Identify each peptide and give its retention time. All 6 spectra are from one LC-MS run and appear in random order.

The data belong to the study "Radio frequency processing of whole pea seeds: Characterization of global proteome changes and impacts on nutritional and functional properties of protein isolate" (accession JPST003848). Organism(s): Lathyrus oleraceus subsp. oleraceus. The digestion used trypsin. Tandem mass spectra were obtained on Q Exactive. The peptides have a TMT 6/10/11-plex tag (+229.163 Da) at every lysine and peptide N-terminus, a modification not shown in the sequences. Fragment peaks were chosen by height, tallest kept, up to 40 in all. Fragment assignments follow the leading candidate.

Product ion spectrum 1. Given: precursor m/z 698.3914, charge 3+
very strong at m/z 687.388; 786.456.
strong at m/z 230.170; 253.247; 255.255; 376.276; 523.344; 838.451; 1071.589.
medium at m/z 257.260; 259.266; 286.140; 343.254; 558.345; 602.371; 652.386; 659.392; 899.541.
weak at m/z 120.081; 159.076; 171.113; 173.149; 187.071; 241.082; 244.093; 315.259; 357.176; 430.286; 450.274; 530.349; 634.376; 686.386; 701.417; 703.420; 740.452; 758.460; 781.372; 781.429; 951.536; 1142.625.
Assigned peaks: y1 = 376.276; y2 = 523.344; y3 = 652.386; y4 = 781.429; y5 = 838.451; y6 = 951.536; b1 = 343.254; b2 = 430.286; b3 = 558.345; b4 = 687.388; b5 = 786.456; b6 = 899.541; b8 = 1071.589; b9 = 1142.625; y3-H2O = 634.376; a1 = 315.259; a3 = 530.349; a4 = 659.392; a5 = 758.460; internal-DA-CO = 159.076; internal-LG = 171.113; internal-DA = 187.071; internal-GDA = 244.093; internal-LGD = 286.140; internal-QEV = 357.176; immonium F = 120.081; whole tag = 230.170
Top candidate: ISQEVLGDALGEEFK (firm, 99%)
Recorded at 74.7 min

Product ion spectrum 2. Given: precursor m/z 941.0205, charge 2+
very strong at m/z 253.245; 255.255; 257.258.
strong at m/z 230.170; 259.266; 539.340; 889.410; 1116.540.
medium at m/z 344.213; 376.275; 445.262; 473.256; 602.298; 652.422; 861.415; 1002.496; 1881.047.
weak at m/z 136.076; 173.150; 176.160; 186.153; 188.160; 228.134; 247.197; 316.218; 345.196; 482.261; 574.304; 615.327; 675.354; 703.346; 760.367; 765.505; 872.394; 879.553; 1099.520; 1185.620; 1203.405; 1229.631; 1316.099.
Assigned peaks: y1 = 376.275; y2 = 539.340; y3 = 652.422; y4 = 765.505; y5 = 879.553; b1 = 344.213; b2 = 473.256; b3 = 602.298; b4 = 703.346; b5 = 760.367; b6 = 889.410; b7 = 1002.496; b8 = 1116.540; b9 = 1229.631; b8-NH3 = 1099.520; a1 = 316.218; a2 = 445.262; a3 = 574.304; a4 = 675.354; a6 = 861.415; parent = 1881.047; immonium Y = 136.076; whole tag = 230.170
Top candidate: NEETGEINIIYK (firm, 99%)
Recorded at 55.9 min

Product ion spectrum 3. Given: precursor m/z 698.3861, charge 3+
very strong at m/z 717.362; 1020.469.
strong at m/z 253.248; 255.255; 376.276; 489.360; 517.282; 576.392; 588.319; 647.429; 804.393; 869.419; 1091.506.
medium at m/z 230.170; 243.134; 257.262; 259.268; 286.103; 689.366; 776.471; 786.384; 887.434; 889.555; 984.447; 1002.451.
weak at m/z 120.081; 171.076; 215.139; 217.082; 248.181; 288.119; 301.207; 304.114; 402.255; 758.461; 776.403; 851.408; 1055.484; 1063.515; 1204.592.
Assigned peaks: y1 = 376.276; y2 = 489.360; y3 = 576.392; y4 = 647.429; y5 = 776.471; y6 = 889.555; b1 = 301.207; b2 = 402.255; b3 = 517.282; b4 = 588.319; b5 = 717.362; b6 = 804.393; b8 = 1020.469; b9 = 1091.506; b10 = 1204.592; y5-H2O = 758.461; b6-H2O = 786.384; b7-H2O = 887.434; b8-H2O = 1002.451; a5 = 689.366; a6 = 776.403; a9 = 1063.515; internal-LE-CO = 215.139; internal-TD = 217.082; internal-LE = 243.134; internal-STD-H2O = 286.103; internal-TDA = 288.119; internal-STD = 304.114; whole tag = 230.170
Top candidate: ATDAESTDAILEASLK (firm, 99%)
Recorded at 65.1 min

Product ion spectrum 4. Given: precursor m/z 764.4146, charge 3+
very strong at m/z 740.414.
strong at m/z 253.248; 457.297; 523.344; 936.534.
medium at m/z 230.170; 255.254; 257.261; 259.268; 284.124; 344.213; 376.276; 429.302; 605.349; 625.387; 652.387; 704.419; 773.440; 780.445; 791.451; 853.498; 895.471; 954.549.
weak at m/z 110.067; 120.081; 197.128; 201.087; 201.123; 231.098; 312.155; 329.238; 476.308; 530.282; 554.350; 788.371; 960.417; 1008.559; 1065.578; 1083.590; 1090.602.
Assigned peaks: y1 = 376.276; y2 = 523.344; y3 = 652.387; y4 = 780.445; y5 = 895.471; y6 = 1008.559; b1 = 344.213; b2 = 457.297; b3 = 554.350; b4 = 625.387; b5 = 740.414; b6 = 853.498; b7 = 954.549; b8 = 1083.590; b7-H2O = 936.534; b8-H2O = 1065.578; a2 = 429.302; internal-EA = 201.087; internal-TE = 231.098; internal-PAD = 284.124; immonium F = 120.081; whole tag = 230.170
Top candidate: NLPADITEAEIDQEFK (firm, 99%)
Looks chimeric with: VFEVSLADLQGDEEHAFR, charge 3, m/z 764.39; its peaks: b2 = 476.308; y4 = 530.282; b3 = 605.349; b4 = 704.419; y6 = 788.371; b5 = 791.451; y8 = 960.417; b8 = 1090.602
Recorded at 71.2 min

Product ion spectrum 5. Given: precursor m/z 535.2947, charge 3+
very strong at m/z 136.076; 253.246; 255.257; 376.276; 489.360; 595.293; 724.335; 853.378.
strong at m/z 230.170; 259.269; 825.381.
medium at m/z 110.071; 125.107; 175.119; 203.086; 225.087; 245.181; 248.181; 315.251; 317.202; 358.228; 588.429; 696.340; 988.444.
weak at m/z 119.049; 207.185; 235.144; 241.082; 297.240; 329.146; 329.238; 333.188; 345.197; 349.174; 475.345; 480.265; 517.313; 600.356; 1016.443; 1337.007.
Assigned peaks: y1 = 376.276; y2 = 489.360; y2 2+ = 245.181; y3 = 588.429; b1 = 317.202; b2 = 480.265; b3 = 595.293; b4 = 724.335; b5 = 853.378; b6 = 1016.443; a4 = 696.340; a5 = 825.381; a6 = 988.444; immonium Y = 136.076; whole tag = 230.170
Top candidate: SYDEEYVLK (firm, 99%)
Recorded at 50.3 min

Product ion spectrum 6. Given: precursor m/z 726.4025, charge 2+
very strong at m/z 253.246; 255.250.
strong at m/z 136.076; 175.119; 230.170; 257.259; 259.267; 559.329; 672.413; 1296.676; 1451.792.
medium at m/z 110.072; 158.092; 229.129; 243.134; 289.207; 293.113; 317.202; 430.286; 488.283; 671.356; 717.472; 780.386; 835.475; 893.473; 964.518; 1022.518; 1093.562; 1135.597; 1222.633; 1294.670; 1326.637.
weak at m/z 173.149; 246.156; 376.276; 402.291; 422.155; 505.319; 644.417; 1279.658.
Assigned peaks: y1 = 175.119; y2 = 246.156; y4 = 488.283; y6 = 780.386; y7 = 893.473; y8 = 1022.518; y9 = 1135.597; b1 = 317.202; b2 = 430.286; b3 = 559.329; b4 = 672.413; b5 = 835.475; b6 = 964.518; b7 = 1093.562; y1-NH3 = 158.092; y2-NH3 = 229.129; a1 = 289.207; a2 = 402.291; a4 = 644.417; parent = 1451.792; internal-IE = 243.134; internal-YE = 293.113; internal-YEE = 422.155; immonium Y = 136.076; whole tag = 230.170
Top candidate: SIEIYEEIAR (firm, 99%)
Recorded at 57.6 min